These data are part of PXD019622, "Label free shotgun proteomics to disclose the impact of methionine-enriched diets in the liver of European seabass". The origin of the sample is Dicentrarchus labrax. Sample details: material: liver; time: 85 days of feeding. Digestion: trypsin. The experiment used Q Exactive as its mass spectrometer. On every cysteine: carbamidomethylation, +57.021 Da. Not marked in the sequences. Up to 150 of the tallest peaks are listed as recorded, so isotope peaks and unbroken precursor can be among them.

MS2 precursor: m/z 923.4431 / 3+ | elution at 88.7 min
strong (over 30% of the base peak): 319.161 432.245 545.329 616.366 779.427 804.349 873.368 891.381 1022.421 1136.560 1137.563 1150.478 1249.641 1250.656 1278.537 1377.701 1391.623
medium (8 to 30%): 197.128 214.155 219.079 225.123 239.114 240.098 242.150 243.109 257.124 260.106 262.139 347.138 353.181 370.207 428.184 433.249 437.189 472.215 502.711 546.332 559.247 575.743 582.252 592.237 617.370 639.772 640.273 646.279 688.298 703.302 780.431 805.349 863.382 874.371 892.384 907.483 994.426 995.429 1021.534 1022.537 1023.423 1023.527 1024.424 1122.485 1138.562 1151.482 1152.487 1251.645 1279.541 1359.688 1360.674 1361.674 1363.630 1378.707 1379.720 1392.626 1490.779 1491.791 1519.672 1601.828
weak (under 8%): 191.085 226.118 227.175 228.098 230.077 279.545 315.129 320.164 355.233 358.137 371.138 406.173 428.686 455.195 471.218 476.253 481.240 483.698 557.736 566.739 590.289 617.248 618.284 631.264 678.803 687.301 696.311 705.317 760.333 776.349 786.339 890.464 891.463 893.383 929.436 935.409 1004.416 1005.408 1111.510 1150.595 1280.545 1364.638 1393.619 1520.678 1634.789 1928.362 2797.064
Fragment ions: 432.245 [y4] | 1136.560 [y10] | 319.161 [y3] | 1022.421 [b10] | 1249.641 [y11] | 1150.478 [b11] | 891.381 [b9] | 616.366 [y6] | 1137.563 [y10+i] | 545.329 [y5] | 779.427 [y7] | 804.349 [b8] | 1391.623 [b13] | 1377.701 [y12] | 1278.537 [b12] | 873.368 [b9-H2O] | 1023.423 [b10+i] | 1360.674 [y12-NH3] | 1021.534 [y9] | 1378.707 [y12+i] | 1151.482 [b11+i] | 1279.541 [b12+i] | 994.426 [a10] | 892.384 [b9+i] | 257.124 [internal QQ] | 1490.779 [y13] | 1392.626 [b13+i] | 1491.791 [y13+i] | 780.431 [y7+i] | 242.150 [internal QL] | 863.382 [a9] | 1361.674 [y12-NH3+i] | 472.215 [b4] | 1022.537 [y9+i] | 433.249 [y4+i] | 1519.672 [b14] | 1138.562 [y10+2i] | 639.772 [b12^2] | 260.106 [internal MQ] | 1363.630 [a13] | 575.743 [b11^2] | 907.483 [y8] | 214.155 [internal QL-CO] | 617.370 [y6+i] | 1024.424 [b10+2i] | 805.349 [b8+i] | 1359.688 [y12-H2O] | 559.247 [b5] | 262.139 [y2] | 370.207 [internal QQL] | 219.079 [internal SM] | 1152.487 [b11+2i] | 502.711 [b10-H2O^2] | 703.302 [b7] | 640.273 [b12^2+i] | 995.429 [a10+i] | 546.332 [y5+i] | 347.138 [internal SMQ] | 243.109 [internal NQ] | 437.189 [b9-H2O^2] | 1379.720 [y12+2i] | 646.279 [b6] | 1122.485 [a11] | 1601.828 [y14-NH3] | 874.371 [b9-H2O+i] | 1364.638 [a13+i] | 893.383 [b9+2i] | 1393.619 [b13+2i] | 358.137 [internal DNQ] | 776.349 [a8] | 618.284 [a6] | 1004.416 [b10-H2O] | 1280.545 [b12+2i] | 191.085 [internal SM-CO] | 1520.678 [b14+i] | 890.464 [y8-NH3] | 406.173 [internal NQY] | 696.311 [b13^2] | 471.218 [internal QLDN] | 227.175 [internal IL] | 230.077 [internal DN] | 320.164 [y3+i] | 891.463 [y8-NH3+i] | 476.253 [internal QYAI] | 228.098 [b4-NH3^2] | 566.739 [b11-H2O^2] | 786.339 [b8-H2O] | 631.264 [b12-NH3^2] | 315.129 [b6-NH3^2] | 355.233 [internal LQL]
Ranking:
1. GREESSGTSMQQLQLDNQYAILGDK, 99%
Mods: none; Molecular formula: C114H186N34O44S; Theoretical neutral mass: 2767.3083 Da; Precursor mass error: -0.3 ppm; Protein: CDV3 homolog (CDV3, E6ZJ81); Observed mass: 2767.307 Da; Residues whose order the peaks leave open: G1-E4, D24-K25